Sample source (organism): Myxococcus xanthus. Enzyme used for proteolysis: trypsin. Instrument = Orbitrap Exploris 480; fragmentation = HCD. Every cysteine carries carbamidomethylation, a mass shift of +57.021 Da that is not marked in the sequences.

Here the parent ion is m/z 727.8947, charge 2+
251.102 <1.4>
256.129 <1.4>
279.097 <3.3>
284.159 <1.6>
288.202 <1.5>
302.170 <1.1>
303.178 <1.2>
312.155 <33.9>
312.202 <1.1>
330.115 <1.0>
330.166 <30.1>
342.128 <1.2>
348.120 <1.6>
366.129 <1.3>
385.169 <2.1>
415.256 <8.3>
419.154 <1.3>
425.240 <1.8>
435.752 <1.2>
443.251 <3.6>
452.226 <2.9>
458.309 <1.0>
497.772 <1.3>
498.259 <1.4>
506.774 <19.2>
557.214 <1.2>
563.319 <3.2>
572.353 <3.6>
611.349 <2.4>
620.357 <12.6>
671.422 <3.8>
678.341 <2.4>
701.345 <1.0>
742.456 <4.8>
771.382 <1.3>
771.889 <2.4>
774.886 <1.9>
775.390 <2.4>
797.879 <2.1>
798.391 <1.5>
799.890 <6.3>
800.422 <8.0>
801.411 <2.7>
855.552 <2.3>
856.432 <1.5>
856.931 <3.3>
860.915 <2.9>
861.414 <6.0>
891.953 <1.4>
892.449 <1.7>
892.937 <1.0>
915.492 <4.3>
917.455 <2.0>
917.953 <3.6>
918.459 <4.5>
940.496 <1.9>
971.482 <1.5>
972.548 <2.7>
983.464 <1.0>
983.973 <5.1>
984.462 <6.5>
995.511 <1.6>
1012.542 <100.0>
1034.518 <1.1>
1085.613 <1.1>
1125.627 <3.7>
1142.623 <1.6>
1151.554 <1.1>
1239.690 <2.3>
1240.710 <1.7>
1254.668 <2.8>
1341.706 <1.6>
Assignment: LSEIPDEVNGLLR
Certainty: confident, 99%
Bond coverage: 9 of 12 | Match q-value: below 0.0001
Marked peaks: 1012.54 [y9], 312.16 [b3-H2O], 330.17 [b3], 506.77 [y9^2], 415.26 [a4], 915.49 [y8], 671.42 [y6], 1125.63 [y10], 572.35 [y5], 443.25 [b4], 563.32 [y10^2], 1254.67 [y11], 425.24 [b4-H2O], 995.51 [y9-NH3], 1341.71 [y12], 288.20 [y2], 498.26 [y9-NH3^2], 497.77 [y9-H2O^2], 342.13 [int(PDE)], 302.17 [a3], 458.31 [y4]